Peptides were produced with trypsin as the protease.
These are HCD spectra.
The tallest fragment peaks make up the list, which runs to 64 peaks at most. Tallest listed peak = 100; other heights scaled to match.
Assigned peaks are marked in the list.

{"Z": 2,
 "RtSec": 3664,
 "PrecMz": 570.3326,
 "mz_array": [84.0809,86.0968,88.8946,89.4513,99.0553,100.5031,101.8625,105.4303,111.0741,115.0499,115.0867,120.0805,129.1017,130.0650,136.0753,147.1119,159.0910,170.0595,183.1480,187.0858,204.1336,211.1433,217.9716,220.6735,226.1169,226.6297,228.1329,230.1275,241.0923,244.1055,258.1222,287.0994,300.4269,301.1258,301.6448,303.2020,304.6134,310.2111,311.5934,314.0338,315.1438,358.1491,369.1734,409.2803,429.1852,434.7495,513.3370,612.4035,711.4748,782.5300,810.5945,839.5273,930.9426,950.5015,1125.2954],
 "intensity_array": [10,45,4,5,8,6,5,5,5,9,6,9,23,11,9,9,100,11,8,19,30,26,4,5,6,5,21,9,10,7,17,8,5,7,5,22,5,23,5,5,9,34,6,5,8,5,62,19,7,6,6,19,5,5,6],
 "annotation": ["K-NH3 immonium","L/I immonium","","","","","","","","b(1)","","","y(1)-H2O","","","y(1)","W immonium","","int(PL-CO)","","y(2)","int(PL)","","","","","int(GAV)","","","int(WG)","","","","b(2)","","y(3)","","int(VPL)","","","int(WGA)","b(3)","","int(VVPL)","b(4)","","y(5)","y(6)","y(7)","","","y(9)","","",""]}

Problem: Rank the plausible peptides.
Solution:
#1 (+43.01)-AWGAVVPLVGK [99%]